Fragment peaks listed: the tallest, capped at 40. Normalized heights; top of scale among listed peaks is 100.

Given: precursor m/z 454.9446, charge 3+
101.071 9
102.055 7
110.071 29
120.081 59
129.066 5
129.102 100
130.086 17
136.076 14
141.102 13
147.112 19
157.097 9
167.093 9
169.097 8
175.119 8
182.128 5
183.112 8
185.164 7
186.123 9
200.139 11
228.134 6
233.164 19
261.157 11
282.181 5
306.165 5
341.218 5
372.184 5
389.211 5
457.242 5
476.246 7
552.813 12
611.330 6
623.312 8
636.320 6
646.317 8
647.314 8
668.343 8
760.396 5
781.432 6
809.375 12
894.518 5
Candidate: LKQVLLH[Carbamidomethyl]QQAK (confidence 30%)
Peak assignments: imm. Q (101.071), imm. H (110.071), y1-H2O (129.102), y1-NH3 (130.086), y1 (147.112), y2-H2O (200.139), int. QVL (341.218), y4-NH3 (457.242), y9-NH3^2 (552.813), y5 (668.343), y6 (781.432), y7 (894.518)

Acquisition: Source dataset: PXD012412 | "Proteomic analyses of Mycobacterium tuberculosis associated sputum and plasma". Species in the dataset: Mycobacterium tuberculosis and Homo sapiens. Conditions of this sample: extract: FASP tryptic digest. Protease used: trypsin. Note that the data were acquired on Q Exactive with HCD fragmentation.